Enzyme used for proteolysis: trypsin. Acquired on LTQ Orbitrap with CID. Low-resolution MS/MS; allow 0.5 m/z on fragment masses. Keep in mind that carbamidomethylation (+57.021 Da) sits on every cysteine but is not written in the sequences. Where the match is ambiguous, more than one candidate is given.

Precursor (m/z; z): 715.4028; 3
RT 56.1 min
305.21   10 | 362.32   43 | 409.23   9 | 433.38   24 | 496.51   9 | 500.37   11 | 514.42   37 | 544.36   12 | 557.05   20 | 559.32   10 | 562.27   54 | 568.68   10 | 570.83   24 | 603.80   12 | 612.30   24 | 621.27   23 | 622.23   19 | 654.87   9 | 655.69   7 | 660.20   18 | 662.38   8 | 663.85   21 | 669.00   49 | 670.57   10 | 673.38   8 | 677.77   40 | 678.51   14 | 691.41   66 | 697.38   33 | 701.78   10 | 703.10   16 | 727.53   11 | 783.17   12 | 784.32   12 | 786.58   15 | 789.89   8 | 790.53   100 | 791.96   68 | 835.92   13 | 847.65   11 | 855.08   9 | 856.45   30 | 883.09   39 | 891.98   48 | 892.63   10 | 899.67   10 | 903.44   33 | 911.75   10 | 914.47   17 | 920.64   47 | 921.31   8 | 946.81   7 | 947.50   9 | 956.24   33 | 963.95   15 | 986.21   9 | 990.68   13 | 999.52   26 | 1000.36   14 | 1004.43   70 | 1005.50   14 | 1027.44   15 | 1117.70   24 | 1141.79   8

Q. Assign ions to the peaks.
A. 305.21 y3 +ASK; 362.32 y4 +G; 433.38 y5 +A; 562.27 y6 +E; 691.41 y7 +E; 790.53 y8 +V; 903.44 y9 +L; 1004.43 y10 +T; 1117.70 y11 +I; 559.32 y11²⁺; 786.58 b8; 914.47 b9 +Q; 514.42 b10²⁺ +I; 570.83 b11²⁺ +I; 677.77 b13²⁺ +TL; 727.53 b14²⁺ +V; 791.96 b15²⁺ +E; 856.45 b16²⁺ +E; 891.98 b17²⁺ +A; 920.64 b18²⁺ +G; 956.24 b19²⁺ +A; 544.36 y6-H2O; 673.38 y7-H2O; 697.38 b7-H2O; 669.00 b13-H2O²⁺; 783.17 b15-H2O²⁺; 847.65 b16-H2O²⁺; 883.09 b17-H2O²⁺; 911.75 b18-H2O²⁺; 990.68 b20-H2O²⁺; 1005.50 y10+i

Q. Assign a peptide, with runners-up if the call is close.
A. VGKDTTLAQIITLVEEAGASK
Assignment confidence: confident